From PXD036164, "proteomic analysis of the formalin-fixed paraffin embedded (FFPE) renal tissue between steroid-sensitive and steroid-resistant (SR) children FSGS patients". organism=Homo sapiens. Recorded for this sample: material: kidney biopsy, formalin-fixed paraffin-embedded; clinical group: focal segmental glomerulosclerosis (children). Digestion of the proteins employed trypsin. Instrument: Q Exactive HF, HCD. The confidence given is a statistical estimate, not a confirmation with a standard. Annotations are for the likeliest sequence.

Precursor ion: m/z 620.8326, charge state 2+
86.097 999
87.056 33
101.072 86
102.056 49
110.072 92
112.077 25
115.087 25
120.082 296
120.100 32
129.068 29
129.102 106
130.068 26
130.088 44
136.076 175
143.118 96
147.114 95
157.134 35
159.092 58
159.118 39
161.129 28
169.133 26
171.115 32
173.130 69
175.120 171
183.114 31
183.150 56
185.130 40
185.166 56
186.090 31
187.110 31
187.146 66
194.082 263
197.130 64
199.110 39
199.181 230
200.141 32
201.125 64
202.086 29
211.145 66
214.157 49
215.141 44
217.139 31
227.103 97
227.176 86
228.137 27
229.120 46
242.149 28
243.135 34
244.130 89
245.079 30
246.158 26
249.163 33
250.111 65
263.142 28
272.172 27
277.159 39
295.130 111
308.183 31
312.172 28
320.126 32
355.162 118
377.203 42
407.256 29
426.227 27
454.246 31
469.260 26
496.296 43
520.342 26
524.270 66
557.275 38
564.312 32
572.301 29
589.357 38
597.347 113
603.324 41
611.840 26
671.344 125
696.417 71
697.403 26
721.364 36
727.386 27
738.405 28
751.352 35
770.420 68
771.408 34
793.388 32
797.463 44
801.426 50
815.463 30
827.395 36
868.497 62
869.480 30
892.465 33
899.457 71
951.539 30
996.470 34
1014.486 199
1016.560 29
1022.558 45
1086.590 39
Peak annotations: y1+ 147.114, y3+ 377.203, y4+ 524.270, y5+ 671.344, y6+ 770.420, y7+ 899.457, y8+ 1014.486, b2+ 227.176, y1-H2O+ 129.102, y1-NH3+ 130.088, y8-H2O+ 996.470, a2+ 199.181, imm L/I 86.097, imm E 102.056, imm F 120.082
Rank 1: LLDEVFFSE(me)K (probable)
Mods: methylation on E9; Elemental formula: C59H89N11O18; Precursor error: +9.6 ppm; Explained intensity: 38%; Bond coverage: 7 of 9; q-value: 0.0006; Protein's organism: Homo sapiens; Measured neutral mass: 1239.651 Da